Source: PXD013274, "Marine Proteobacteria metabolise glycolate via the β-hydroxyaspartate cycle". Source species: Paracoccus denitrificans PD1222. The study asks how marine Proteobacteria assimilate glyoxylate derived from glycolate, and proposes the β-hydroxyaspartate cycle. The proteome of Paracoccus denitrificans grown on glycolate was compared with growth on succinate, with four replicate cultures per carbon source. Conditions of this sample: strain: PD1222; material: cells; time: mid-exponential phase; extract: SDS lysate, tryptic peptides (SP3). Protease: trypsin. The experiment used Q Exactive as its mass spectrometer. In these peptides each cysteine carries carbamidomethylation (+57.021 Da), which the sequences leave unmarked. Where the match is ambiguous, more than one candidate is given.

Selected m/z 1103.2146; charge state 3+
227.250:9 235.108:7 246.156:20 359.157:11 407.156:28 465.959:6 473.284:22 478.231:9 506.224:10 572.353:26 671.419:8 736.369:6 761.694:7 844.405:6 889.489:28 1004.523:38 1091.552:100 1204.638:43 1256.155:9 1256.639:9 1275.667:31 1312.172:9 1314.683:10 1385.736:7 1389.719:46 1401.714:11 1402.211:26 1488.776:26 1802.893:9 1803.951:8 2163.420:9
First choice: FSGDVYQTSGGLHGVGASVVNALSDSMVVQVAR, 90%
Chemical formula: C142H227N41O48S; Theoretical neutral mass: 3306.6303 Da; Precursor error: -2.5 ppm; Explained intensity: 84%; Bond coverage: 15 of 32; Taxon: Paracoccus denitrificans; Order taken from the database: F1-S2, G3-D4, Y6-Q7, T8-V19, S26-M27, Q30-V31, A32-R33
Peak identities:
- y10, 1091.552
- y13, 1389.719
- y11, 1204.638
- y9, 1004.523
- y12, 1275.667
- b4, 407.156
- y8, 889.489
- y28 2+ 13C, 1402.211
- y5, 572.353
- y14, 1488.776
- y4, 473.284
- y2, 246.156
- y28 2+, 1401.714
- int SGDV, 359.157
- b5, 506.224
- a5, 478.231
- y26 2+, 1256.155
- y6, 671.419
- b2, 235.108